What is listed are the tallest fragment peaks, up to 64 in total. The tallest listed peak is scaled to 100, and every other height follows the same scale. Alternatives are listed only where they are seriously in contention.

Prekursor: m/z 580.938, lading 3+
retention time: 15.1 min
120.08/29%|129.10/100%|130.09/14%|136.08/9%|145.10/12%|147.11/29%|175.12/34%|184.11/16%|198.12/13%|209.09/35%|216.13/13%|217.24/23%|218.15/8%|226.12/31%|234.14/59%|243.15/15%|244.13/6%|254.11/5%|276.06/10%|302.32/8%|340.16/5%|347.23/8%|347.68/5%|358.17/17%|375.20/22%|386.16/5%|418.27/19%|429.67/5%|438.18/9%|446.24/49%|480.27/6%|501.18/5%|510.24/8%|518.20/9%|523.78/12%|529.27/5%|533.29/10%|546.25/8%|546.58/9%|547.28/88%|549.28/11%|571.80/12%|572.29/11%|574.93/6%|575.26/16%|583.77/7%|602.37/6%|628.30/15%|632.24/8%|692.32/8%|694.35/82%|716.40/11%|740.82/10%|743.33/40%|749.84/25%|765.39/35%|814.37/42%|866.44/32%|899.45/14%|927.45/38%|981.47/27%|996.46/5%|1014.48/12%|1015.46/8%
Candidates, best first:
- NKDC[Carbamidomethyl]NKDTAFTAAER | confident, 99%
Chemical formula: C70H113N23O27S
Intensity explained: 48%
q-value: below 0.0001
Labelled peaks:
120.08/29% = immonium F|129.10/100% = none|130.09/14% = none|136.08/9% = none|145.10/12% = none|147.11/29% = none|175.12/34% = y1|184.11/16% = none|198.12/13% = none|209.09/35% = none|216.13/13% = int KD-CO|217.24/23% = none|218.15/8% = none|226.12/31% = b2-NH3|234.14/59% = none|243.15/15% = b2|244.13/6% = int KD|254.11/5% = none|276.06/10% = int DC[Carbamidomethyl]|302.32/8% = none|340.16/5% = b3-H2O|347.23/8% = none|347.68/5% = y6 2+|358.17/17% = b3|375.20/22% = y3|386.16/5% = none|418.27/19% = none|429.67/5% = b7-NH3 2+|438.18/9% = b7 2+|446.24/49% = y4|480.27/6% = none|501.18/5% = b4-NH3|510.24/8% = none|518.20/9% = b4|523.78/12% = none|529.27/5% = y5-H2O|533.29/10% = none|546.25/8% = none|546.58/9% = none|547.28/88% = y5|549.28/11% = none|571.80/12% = none|572.29/11% = none|574.93/6% = parent-H2O 3+|575.26/16% = parent-NH3 3+|583.77/7% = none|602.37/6% = none|628.30/15% = none|632.24/8% = b5|692.32/8% = y12 2+|694.35/82% = y6|716.40/11% = none|740.82/10% = y13-H2O 2+|743.33/40% = none|749.84/25% = y13 2+|765.39/35% = y7|814.37/42% = none|866.44/32% = y8|899.45/14% = none|927.45/38% = none|981.47/27% = y9|996.46/5% = none|1014.48/12% = none|1015.46/8% = none
Apparently also in the isolation window: RQEVDDALSK (2+, m/z 580.80): y1 147.11, y2 234.14, y3 347.23, y4 418.27, y5 533.29, b5 628.30, b6 743.33, b7 814.37, b8 927.45, b9 1014.48

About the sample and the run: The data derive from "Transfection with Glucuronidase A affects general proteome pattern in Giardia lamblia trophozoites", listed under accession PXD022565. The sample comes from Giardia duodenalis assemblage B. The sample: strain: WBC6; material: trophozoites; genotype: wild type (untransfected); medium: modified TYI-S-33. The proteins had been digested by trypsin. Spectra were recorded on Q Exactive HF using HCD fragmentation.